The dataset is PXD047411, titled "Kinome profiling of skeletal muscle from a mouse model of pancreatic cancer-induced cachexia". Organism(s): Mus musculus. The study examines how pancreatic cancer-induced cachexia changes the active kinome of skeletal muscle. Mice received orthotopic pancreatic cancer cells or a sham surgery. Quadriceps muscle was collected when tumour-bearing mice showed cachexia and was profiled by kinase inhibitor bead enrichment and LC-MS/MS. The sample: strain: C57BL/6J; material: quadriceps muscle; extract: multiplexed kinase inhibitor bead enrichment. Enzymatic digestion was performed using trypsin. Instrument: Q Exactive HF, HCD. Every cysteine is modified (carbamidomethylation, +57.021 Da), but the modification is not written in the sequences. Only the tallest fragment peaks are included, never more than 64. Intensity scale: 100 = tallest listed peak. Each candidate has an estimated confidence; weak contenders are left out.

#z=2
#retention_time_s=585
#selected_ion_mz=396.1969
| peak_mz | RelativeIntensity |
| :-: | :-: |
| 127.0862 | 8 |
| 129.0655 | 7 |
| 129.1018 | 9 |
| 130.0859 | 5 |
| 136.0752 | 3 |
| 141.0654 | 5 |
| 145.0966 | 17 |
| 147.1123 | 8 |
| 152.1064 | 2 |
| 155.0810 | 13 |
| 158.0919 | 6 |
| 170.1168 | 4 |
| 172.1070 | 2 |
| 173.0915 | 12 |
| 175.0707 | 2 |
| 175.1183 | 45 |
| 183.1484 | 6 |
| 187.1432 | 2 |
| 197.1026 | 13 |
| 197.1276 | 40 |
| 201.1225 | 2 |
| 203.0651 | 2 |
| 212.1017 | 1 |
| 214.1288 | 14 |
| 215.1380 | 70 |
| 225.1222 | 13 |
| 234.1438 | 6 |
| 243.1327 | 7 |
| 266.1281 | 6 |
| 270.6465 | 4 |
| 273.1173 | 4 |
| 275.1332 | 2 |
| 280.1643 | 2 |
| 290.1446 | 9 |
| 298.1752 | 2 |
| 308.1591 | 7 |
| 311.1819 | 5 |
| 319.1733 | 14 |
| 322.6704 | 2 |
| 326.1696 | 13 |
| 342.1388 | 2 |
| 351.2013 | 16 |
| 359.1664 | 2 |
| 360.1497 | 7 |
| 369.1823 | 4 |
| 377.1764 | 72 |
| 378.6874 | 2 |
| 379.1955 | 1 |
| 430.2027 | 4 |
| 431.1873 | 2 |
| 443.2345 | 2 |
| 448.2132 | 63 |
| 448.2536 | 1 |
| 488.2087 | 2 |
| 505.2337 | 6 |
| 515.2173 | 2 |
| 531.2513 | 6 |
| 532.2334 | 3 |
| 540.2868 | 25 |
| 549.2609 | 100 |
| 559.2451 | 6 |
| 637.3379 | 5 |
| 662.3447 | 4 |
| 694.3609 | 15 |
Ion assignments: 175.12 is y1 | 290.14 is y2 | 377.18 is y3 | 448.21 is y4 | 549.26 is y5 | 275.13 is y5^2 | 662.34 is y6 | 243.13 is b2 | 158.09 is y1-17 | 273.12 is y2-17 | 359.17 is y3-18 | 360.15 is y3-17 | 430.20 is y4-18 | 431.19 is y4-17 | 531.25 is y5-18 | 532.23 is y5-17 | 266.13 is y5-18^2 | 322.67 is y6-18^2 | 225.12 is b2-18 | 326.17 is b3-18 | 215.14 is a2 | 145.10 is internal TA-28 | 155.08 is internal TA-18 | 173.09 is internal TA | 175.07 is internal SD-28 | 203.07 is internal SD
ID: ELTASDR
Estimated confidence: 99%
Precursor mass error: -3.6 ppm | Share of listed intensity explained: 65% | Bond coverage: 6 of 6 | Species: Mus musculus | Order not shown by the fragments: none